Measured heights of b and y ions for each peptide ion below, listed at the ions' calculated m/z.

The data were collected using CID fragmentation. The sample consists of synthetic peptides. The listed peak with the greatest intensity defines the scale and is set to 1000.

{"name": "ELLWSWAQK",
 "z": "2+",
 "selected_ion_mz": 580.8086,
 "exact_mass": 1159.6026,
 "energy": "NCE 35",
 "mz_values": [243.134, 275.171, 310.164, 346.208, 356.218, 403.203, 459.745, 516.287, 532.288, 542.297, 619.320, 629.329, 805.399, 815.409, 886.446, 918.483, 1014.504],
 "intensity_values": [110, 40, 30, 90, 70, 60, 200, 30, 190, 100, 1000, 30, 500, 20, 20, 230, 50],
 "label": ["b_2", "y_2", "y_5++", "y_3", "b_3", "y_6++", "y_7++", "y_8++", "y_4", "b_4", "y_5", "b_5", "y_6", "b_6", "b_7", "y_7", "b_8"]}

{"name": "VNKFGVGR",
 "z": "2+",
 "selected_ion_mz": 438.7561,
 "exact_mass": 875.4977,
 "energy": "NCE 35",
 "mz_values": [175.119, 214.119, 232.140, 331.209, 332.200, 342.214, 388.230, 389.222, 489.282, 535.299, 546.303, 645.372, 663.394, 702.393, 777.437],
 "intensity_values": [52, 115, 62, 42, 344, 83, 531, 583, 177, 1000, 21, 31, 323, 10, 21],
 "label": ["y_1", "b_2", "y_2", "y_3", "y_6++", "b_3", "y_4", "y_7++", "b_4", "y_5", "b_5", "b_6", "y_6", "b_7", "y_7"]}

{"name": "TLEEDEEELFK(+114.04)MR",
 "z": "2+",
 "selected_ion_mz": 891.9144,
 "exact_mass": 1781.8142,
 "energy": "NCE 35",
 "mz_values": [306.159, 344.182, 469.250, 473.224, 533.771, 548.297, 588.251, 598.292, 655.806, 695.366, 717.294, 720.327, 739.338, 784.849, 804.859, 808.450, 841.391, 846.336, 937.492, 975.379, 1066.535, 1088.463, 1195.578, 1235.531, 1310.604, 1439.647, 1477.669, 1568.690, 1608.710],
 "intensity_values": [240, 50, 30, 80, 30, 970, 220, 50, 80, 1000, 100, 90, 50, 360, 160, 490, 130, 150, 490, 140, 380, 380, 220, 220, 240, 170, 90, 90, 90],
 "label": ["y_2", "b_3", "y_6++", "b_4", "y_7++", "y_3", "b_5", "y_8++", "y_9++", "y_4", "b_6", "y_10++", "b_11++", "y_11++", "b_12++", "y_5", "y_12++", "b_7", "y_6", "b_8", "y_7", "b_9", "y_8", "b_10", "y_9", "y_10", "b_11", "y_11", "b_12"]}

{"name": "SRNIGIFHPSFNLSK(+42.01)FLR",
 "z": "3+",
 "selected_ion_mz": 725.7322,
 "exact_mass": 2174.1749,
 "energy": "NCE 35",
 "mz_values": [244.140, 288.203, 303.192, 358.183, 394.724, 435.271, 463.254, 471.267, 511.780, 528.289, 533.806, 555.296, 577.322, 605.377, 625.848, 628.830, 641.373, 685.852, 692.409, 694.378, 742.394, 767.912, 785.910, 788.441, 805.493, 824.454, 852.965, 870.963, 909.507, 919.536, 925.500, 944.497, 966.528, 1001.039, 1022.553, 1044.579, 1066.604, 1109.585, 1153.636, 1250.689, 1387.748],
 "intensity_values": [30, 30, 30, 30, 30, 90, 260, 20, 40, 40, 30, 120, 20, 110, 1000, 100, 210, 220, 300, 180, 90, 60, 40, 570, 120, 50, 80, 80, 100, 230, 990, 110, 90, 70, 20, 10, 230, 10, 160, 680, 20],
 "label": ["b_2", "y_2", "y_4++", "b_3", "b_7++", "y_3", "b_8++", "b_4", "b_9++", "b_5", "y_8++", "b_10++", "y_9++", "y_4", "y_10++", "b_11++", "b_6", "b_12++", "y_5", "y_11++", "b_13++", "y_12++", "b_14++", "b_7", "y_6", "y_13++", "y_14++", "b_15++", "y_15++", "y_7", "b_8", "b_16++", "y_16++", "b_17++", "b_9", "y_17++", "y_8", "b_10", "y_9", "y_10", "y_11"]}